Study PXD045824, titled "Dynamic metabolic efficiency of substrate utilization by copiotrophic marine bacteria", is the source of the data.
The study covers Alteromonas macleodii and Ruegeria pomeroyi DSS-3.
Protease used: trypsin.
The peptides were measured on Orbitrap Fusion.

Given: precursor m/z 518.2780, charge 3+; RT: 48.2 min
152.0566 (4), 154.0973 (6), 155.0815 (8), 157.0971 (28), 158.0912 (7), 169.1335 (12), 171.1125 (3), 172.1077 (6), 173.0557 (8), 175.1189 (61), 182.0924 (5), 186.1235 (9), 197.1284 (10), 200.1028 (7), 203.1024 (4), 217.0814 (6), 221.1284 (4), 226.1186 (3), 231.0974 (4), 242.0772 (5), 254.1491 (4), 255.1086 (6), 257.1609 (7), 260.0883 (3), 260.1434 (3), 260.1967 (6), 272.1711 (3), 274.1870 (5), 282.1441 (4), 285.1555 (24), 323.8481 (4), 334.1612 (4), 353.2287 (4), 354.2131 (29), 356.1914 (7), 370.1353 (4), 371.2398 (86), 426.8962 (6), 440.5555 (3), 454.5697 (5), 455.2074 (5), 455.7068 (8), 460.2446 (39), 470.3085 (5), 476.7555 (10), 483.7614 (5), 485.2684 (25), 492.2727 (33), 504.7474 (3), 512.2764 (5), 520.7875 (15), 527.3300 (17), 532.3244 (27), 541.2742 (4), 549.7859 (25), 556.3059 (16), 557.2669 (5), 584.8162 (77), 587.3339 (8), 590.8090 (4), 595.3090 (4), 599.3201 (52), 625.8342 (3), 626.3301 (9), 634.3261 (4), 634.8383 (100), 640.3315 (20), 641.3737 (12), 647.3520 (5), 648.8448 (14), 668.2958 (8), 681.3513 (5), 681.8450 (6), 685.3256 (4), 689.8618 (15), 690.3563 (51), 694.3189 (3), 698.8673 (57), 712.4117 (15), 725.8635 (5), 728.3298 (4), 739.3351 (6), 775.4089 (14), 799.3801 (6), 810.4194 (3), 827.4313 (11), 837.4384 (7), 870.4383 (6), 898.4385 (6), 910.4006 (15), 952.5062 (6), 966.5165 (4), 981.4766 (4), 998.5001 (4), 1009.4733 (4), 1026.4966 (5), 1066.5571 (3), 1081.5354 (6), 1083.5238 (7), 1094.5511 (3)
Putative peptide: GVQAVDRDANGVPVR
Match probability: 0.99
Calculated monoisotopic mass: 1551.8118 Da
Matched intensity: 60%
Cleavages seen: 13 of 14
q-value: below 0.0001
Protein match: Lipase, putative (SPO3002, Q5LP48)
Observed mass: 1551.812 Da
Annotated peaks: [(175.1189, "y1"), (274.1870, "y2"), (371.2398, "y3"), (186.1235, "y3^2"), (470.3085, "y4"), (527.3300, "y5"), (641.3737, "y6"), (712.4117, "y7"), (827.4313, "y8"), (492.2727, "y9^2"), (549.7859, "y10^2"), (599.3201, "y11^2"), (634.8383, "y12^2"), (698.8673, "y13^2"), (157.0971, "b2"), (285.1555, "b3"), (356.1914, "b4"), (1026.4966, "b10"), (1083.5238, "b11"), (689.8618, "b14^2"), (158.0912, "y1-NH3"), (353.2287, "y3-H2O"), (354.2131, "y3-NH3"), (966.5165, "y9-NH3"), (483.7614, "y9-NH3^2"), (1081.5354, "y10-NH3"), (541.2742, "y10-NH3^2"), (590.8090, "y11-NH3^2"), (625.8342, "y12-H2O^2"), (626.3301, "y12-NH3^2"), (690.3563, "y13-NH3^2"), (1009.4733, "b10-NH3"), (504.7474, "b10-H2O^2"), (257.1609, "a3"), (998.5001, "a10"), (512.2764, "parent-H2O^3"), (169.1335, "internal VP-CO"), (171.1125, "internal AV"), (172.1077, "internal QA-CO"), (197.1284, "internal VP"), (200.1028, "internal QA"), (254.1491, "internal GVP")]